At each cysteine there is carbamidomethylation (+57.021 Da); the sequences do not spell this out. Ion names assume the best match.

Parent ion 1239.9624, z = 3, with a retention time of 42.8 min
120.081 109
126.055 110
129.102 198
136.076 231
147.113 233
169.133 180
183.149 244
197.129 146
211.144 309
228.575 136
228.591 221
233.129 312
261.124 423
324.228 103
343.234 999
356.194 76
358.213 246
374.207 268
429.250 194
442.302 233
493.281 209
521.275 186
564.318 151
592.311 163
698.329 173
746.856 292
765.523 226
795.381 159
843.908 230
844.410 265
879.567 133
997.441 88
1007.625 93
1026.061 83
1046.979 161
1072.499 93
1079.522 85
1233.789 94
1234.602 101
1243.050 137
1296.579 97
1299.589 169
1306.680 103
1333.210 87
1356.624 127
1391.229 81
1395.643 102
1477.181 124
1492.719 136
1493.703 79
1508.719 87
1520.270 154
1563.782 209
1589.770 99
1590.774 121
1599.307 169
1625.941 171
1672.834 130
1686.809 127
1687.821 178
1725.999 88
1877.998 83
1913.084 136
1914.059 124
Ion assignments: y3 343.234; b2 261.124; a2 233.129; int. PL 211.144; b3 374.207; int. PLF 358.213; int. PL-CO 183.149; y4 442.302; y1 147.113; imm(Y) 136.076; y7 765.523; a4 493.281; y29 2+ 1563.782; y1-H2O 129.102; int. PLFA 429.250; b4 521.275; int. VP-CO 169.133; y14 1625.941; y30 2+ 1599.307; b24 2+ 1299.589; b5 592.311; b20 2+ 1046.979; y28 2+ 1520.270; a5 564.318; int. VP 197.129; b23 2+ 1243.050; y8 879.567; y31 2+ 1672.834; b27 2+ 1477.181; y30-NH3 2+ 1590.774; imm(F) 120.081; int. PLL 324.228; b13 1296.579; y11 1233.789; y9 1007.625; b19 2+ 997.441; y24 2+ 1333.210; b15 1508.719; b3-H2O 356.194
Peptide: YPLFASGSDDGSVIVCHGMVYNDLLQNPLLVPVK
Assignment confidence: 98%
Modifications: only the fixed ones
Formula: C168H261N41O50S2
Matched intensity: 69%
Bonds covered: 18 of 33
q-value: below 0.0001
Measured neutral mass: 3716.865 Da
Order taken from the database: Y1-P2, G7-D10, G11-V13, I14-V15, C16-M19, Y21-D23, P28-L30, P32-V33

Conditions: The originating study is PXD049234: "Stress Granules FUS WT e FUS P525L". Sample: Homo sapiens. Enzyme used for proteolysis: trypsin. Precursors were fragmented using HCD; instrument: Orbitrap Exploris 480.